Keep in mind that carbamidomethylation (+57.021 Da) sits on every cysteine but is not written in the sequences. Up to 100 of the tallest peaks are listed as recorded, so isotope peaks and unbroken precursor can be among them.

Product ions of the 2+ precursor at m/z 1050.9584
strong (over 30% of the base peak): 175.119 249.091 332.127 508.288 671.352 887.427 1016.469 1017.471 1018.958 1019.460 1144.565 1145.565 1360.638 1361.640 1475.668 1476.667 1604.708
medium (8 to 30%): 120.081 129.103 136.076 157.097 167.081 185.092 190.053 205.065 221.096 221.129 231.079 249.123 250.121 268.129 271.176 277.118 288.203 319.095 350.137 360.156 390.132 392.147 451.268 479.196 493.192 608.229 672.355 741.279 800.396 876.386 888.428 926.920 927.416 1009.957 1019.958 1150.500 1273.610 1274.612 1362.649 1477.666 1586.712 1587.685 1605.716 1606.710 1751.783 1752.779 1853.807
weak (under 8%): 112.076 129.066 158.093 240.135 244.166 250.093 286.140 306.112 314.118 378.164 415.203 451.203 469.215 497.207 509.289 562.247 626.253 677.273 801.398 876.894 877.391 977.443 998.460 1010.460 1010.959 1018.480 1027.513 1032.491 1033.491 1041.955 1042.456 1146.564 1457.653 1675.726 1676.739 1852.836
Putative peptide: M[+15.9949]TTFEDSEKESEYGYIR - 99%
Modified residues: oxidation on M1
Error: +1.4 ppm
Intensity explained: 85%
Bonds covered: 16 of 16
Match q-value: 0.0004
Assignments: 249.091 -> b2, 887.427 -> y7, 1016.469 -> y8, 175.119 -> y1, 1360.638 -> y11, 1144.565 -> y9, 671.352 -> y5, 1475.668 -> y12, 1019.460 -> prec-CH4SO(2+) iso1, 1018.958 -> prec-CH4SO(2+), 1604.708 -> y13, 332.127 -> b3-H2O, 1361.640 -> y11 iso1, 1476.667 -> y12 iso1, 1017.471 -> y8 iso1, 508.288 -> y4, 1145.565 -> y9 iso1, 888.428 -> y7 iso1, 1605.716 -> y13 iso1, 1273.610 -> y10, 1019.958 -> prec-CH4SO(2+) iso2, 231.079 -> b2-H2O, 350.137 -> b3, 249.123 -> internal TF, 120.081 -> Imm-F, 221.129 -> internal TF-CO, 479.196 -> b4-H2O, 185.092 -> b2-CH4SO, 221.096 -> a2, 1751.783 -> y14, 672.355 -> y5 iso1, 288.203 -> y2, 1752.779 -> y14 iso1, 800.396 -> y6, 1274.612 -> y10 iso1, 926.920 -> y15(2+), 876.386 -> y14(2+), 927.416 -> y15(2+) iso1, 136.076 -> Imm-Y, 1477.666 -> y12 iso2, 392.147 -> internal FED, 1362.649 -> y11 iso2, 1606.710 -> y13 iso2, 1586.712 -> y13-H2O, 493.192 -> internal TFED, 277.118 -> internal FE, 741.279 -> b6, 271.176 -> y2-NH3, 360.156 -> internal TFE-H2O, 451.268 -> y3, 1587.685 -> y13-NH3, 378.164 -> internal TFE, 509.289 -> y4 iso1, 1852.836 -> y15, 286.140 -> b3-CH4SO, 626.253 -> b5, 250.093 -> b2 iso1, 998.460 -> y8-H2O, 877.391 -> y14(2+) iso2, 801.398 -> y6 iso1, 1457.653 -> y12-H2O, 497.207 -> b4, 1146.564 -> y9 iso2, 158.093 -> y1-NH3, 469.215 -> a4, 1018.480 -> y8 iso2, 1042.456 -> prec-H2O(2+) iso1, 876.894 -> y14(2+) iso1, 977.443 -> y16(2+), 1041.955 -> prec-H2O(2+)

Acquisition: Protein digestion was performed with trypsin. Instrument of acquisition: Q Exactive.